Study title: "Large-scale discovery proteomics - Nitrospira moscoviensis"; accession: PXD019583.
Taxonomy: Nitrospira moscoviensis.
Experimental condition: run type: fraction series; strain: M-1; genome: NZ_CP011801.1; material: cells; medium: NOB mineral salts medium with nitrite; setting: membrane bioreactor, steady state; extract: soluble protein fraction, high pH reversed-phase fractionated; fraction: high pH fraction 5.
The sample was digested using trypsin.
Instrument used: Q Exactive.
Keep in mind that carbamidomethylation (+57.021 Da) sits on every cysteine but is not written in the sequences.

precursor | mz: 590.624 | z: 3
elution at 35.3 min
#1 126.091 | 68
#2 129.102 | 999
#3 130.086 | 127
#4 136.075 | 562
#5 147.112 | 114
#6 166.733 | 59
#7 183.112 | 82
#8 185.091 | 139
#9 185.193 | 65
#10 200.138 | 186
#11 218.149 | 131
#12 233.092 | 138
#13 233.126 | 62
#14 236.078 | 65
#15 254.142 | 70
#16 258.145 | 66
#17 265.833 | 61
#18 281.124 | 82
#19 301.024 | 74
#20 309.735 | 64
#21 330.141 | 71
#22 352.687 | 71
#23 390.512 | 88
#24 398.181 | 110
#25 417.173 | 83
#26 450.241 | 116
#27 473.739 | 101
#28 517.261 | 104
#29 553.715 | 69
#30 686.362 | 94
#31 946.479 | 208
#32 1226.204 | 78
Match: AKYNPSYPYHVTMAK (prob. 90%)
Modified residues: none | Monoisotopic mass: 1768.8607 Da | Cleavages seen: 6 of 14 | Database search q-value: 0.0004 | Precursor neutral mass: 1768.850 Da
Explained peaks:
147.112 y1 +K
218.149 y2 +A
450.241 y4 +TM
686.362 y6 +HV
946.479 y8 +PY
473.739 y8 2+
200.138 b2 +AK
129.102 y1-H2O
130.086 y1-NH3
183.112 b2-NH3
398.181 int PYH
136.075 immonium Y